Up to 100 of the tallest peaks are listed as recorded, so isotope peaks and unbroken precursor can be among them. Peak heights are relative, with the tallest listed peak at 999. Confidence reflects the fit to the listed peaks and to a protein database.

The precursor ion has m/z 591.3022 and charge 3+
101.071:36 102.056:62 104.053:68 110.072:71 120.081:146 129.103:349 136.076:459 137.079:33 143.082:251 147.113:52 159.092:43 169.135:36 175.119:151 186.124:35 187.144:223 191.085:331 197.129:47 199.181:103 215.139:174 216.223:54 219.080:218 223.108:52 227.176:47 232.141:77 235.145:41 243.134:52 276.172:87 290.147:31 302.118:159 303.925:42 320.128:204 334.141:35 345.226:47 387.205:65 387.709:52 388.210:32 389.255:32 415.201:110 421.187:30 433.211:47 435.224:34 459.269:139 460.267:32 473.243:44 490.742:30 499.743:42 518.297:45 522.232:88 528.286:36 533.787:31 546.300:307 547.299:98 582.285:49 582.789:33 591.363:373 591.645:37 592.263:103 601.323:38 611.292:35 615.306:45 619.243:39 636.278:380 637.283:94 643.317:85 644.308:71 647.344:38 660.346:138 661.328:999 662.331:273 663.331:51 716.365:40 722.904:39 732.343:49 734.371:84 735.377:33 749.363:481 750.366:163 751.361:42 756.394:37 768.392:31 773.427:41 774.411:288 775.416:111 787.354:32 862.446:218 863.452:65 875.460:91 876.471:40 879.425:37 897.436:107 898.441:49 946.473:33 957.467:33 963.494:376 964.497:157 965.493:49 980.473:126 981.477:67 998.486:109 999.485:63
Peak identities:
* 175.119 = y1 +R
* 232.141 = y2 +G
* 345.226 = y3 +L
* 459.269 = y4 +N
* 546.300 = y5 +S
* 661.328 = y6 +N(+0.98)
* 774.411 = y7 +L
* 875.460 = y8 +T
* 276.172 = b2 +FK
* 389.255 = b3 +I
* 518.297 = b4 +E
* 647.344 = b5 +E
* 734.371 = b6 +S
* 897.436 = b7 +Y
* 998.486 = b8 +T
* 499.743 = b8^2
* 528.286 = y5-H2O
* 643.317 = y6-H2O
* 756.394 = y7-H2O
* 186.124 = b3-H2O^2
* 716.365 = b6-H2O
* 879.425 = b7-H2O
* 980.473 = b8-H2O
* 490.742 = b8-H2O^2
* 102.056 = imm(E)
* 120.081 = imm(F)
* 136.076 = imm(Y)
* 137.079 = imm(Y) 13C
* 547.299 = y5 13C
* 662.331 = y6 13C
* 663.331 = y6 13C2
* 735.377 = b6 13C
* 775.416 = y7 13C
* 876.471 = y8 13C
* 898.441 = b7 13C
* 981.477 = b8-H2O 13C
* 999.485 = b8 13C
Peptide matches:
1) FKIEESYTLN(+0.98)SNLGR	0.98
Modified residues: deamidation on N10 | Molecular formula: C78H122N20O27 | Calculated monoisotopic mass: 1770.8788 Da | Precursor error: +3.3 ppm | Share of listed intensity explained: 41% | Bond coverage: 13 of 14 | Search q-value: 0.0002 | Protein match: Leukocyte elastase inhibitor A (Serpinb1a, Q9D154) | Position in protein: 276-290 | Neutral mass: 1770.885 Da

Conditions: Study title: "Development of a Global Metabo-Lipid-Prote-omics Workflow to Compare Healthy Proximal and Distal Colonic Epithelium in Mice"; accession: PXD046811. The sample comes from Mus musculus. Sample details: genotype: wild type; health: healthy. Digestion: trypsin. Acquisition details: instrument Q Exactive HF-X, fragmentation HCD.